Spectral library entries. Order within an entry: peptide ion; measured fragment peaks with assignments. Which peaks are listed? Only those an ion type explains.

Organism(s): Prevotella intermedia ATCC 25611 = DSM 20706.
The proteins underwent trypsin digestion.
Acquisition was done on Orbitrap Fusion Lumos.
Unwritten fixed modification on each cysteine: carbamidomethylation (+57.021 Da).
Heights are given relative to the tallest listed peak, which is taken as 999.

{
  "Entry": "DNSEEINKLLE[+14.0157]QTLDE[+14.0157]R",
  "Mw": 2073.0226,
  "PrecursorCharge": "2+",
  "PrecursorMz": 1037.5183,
  "MZ": [175.119,230.077,299.099,317.110,318.177,346.125,428.141,446.151,558.168,575.195,647.337,775.395,918.453,1026.479,1029.004,1029.508,1031.537,1043.500,1144.620,1272.714,1386.757,1499.840,1628.873],
  "height": [136,174,152,146,999,158,149,142,115,220,120,188,434,109,192,267,836,128,647,213,539,124,88],
  "ion": ["y1","b2","b3-18","b3","y2","int(SEE)","b4-18","b4","b5-17","b5","y5","y6","y7","b9-17","parent-17^2","parent-17^2 iso1","y8","b9","y9","y10","y11","y12","y13"]
}
Conf.: 90%